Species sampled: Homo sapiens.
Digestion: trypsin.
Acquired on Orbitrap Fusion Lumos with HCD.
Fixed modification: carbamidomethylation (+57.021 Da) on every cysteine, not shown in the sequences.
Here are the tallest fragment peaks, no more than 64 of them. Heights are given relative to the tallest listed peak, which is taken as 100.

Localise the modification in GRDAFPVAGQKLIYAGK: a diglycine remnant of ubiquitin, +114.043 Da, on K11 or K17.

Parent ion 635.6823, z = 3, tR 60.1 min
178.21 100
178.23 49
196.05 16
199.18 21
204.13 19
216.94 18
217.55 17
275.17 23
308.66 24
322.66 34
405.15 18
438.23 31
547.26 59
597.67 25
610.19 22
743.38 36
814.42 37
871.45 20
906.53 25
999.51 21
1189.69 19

Result: site K11, GRDAFPVAGQK(+114.04)LIYAGK. The ion evidence from y2 at 204.13, y3 at 275.17 and y4 at 438.23 matches a modified K11 and not a modification on K17.

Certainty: very high, 99%
Peak labels: {"b5": 547.26, "b8": 814.42, "b7": 743.38, "b6++": 322.66, "y4": 438.23, "y7": 906.53, "y3": 275.17, "b10": 999.51, "b9": 871.45, "y2": 204.13}